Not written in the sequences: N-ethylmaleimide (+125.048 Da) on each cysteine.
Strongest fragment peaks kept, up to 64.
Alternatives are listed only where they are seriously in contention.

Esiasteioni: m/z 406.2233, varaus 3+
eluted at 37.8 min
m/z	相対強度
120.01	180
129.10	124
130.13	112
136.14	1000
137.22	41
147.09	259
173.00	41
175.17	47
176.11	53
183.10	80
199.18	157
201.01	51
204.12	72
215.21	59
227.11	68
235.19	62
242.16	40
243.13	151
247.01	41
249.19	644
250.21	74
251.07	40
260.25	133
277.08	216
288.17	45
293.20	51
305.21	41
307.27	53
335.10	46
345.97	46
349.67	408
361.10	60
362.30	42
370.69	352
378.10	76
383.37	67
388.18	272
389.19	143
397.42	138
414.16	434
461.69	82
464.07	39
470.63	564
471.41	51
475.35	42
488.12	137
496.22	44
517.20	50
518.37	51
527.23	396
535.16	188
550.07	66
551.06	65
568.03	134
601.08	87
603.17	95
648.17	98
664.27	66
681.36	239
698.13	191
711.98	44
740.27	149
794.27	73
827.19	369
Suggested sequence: YLISHDDLIK (99%)
Elemental formula: C56H89N13O17 | Monoisotopic mass: 1215.6499 Da | Mass error: -1.5 ppm | Matched intensity: 55% | Bonds covered: 8 of 9
Explained peaks: y1-H2O = 129.10, imm Y = 136.14, y1 = 147.09, y2-NH3 = 243.13, a2 = 249.19, y2 = 260.25, b2 = 277.08, y6++ = 370.69, y7++ = 414.16, y8-H2O++ = 461.69, y8++ = 470.63, y4 = 488.12, y9++ = 527.23, y5 = 603.17, y6 = 740.27, y7 = 827.19

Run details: The digesting enzyme was trypsin. Recorded with HCD fragmentation (instrument: Orbitrap Fusion Lumos). Fragments were measured at unit resolution, so match them within 0.5 m/z.